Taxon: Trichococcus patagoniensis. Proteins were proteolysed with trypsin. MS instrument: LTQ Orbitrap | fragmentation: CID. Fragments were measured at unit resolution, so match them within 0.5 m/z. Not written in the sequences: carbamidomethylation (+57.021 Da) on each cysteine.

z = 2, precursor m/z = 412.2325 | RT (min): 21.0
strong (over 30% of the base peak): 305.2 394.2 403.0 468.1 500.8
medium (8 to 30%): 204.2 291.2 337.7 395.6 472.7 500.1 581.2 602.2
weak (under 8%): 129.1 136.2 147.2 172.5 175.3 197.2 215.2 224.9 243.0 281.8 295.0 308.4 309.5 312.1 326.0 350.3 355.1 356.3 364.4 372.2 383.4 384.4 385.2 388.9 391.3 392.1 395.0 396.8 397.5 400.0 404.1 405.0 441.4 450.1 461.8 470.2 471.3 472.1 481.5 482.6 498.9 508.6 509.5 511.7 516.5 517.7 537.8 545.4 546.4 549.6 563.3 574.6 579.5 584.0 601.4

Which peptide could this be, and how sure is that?
ELLYTGK
Estimated confidence: 95%

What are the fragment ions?
y2 (204.2), a2 (215.2), b2-H2O (224.9), b2 (243.0), y5(2+) (291.2), y3 (305.2), prec-H2O(2+) (403.0), y4-H2O (450.1), y4 (468.1), y5 (581.2), b5-H2O (602.2)

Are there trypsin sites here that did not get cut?
Zero missed sites.

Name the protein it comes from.
Phosphoribosylaminoimidazole-succinocarboxamide synthase (purC, A0A2T5IIL1), residues 5 to 11.